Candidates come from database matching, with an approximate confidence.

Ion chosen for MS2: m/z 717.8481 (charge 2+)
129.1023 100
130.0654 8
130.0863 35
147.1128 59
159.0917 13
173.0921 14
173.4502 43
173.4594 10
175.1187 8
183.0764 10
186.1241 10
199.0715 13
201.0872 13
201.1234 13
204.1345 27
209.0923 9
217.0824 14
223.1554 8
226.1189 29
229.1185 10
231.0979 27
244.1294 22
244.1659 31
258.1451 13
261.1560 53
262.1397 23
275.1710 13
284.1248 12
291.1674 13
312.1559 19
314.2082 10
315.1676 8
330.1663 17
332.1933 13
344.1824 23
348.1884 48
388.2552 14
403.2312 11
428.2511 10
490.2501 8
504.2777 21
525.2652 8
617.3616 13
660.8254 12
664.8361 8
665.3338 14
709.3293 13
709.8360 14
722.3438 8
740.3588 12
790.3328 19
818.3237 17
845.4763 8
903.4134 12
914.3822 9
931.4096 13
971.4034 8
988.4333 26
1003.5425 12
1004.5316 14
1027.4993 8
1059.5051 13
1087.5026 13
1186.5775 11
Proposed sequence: NSYH(cam)C(cam)VIGVSGGK
Estimated confidence: likely
Precursor neutral mass: 1433.682 Da
Identified fragments:
mz,ion
129.1023,y1-18
147.1128,y1
261.1560,y3
348.1884,y4
130.0863,y1-17
204.1345,y2
988.4333,b8
244.1294,y3-17
504.2777,y6
790.3328,a6
818.3237,b6
709.8360,prec-17^2+ 13C
1087.5026,b9
931.4096,b7
1059.5051,a9
617.3616,y7
709.3293,prec-17^2+
660.8254,y12^2+
903.4134,a7
186.1241,y2-18
914.3822,b7-17
971.4034,b8-17

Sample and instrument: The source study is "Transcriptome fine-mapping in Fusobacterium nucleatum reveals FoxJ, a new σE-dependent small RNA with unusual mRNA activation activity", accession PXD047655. The sample is from Fusobacterium nucleatum subsp. nucleatum ATCC 23726. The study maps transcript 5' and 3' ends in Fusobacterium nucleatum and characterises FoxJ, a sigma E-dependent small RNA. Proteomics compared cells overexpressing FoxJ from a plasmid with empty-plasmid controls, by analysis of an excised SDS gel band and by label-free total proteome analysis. Sample conditions: strain: ATCC 23726; material: cells; genome: NZ_CP028109.1. Digestion was done with trypsin. Spectra were recorded on Orbitrap Fusion using HCD fragmentation.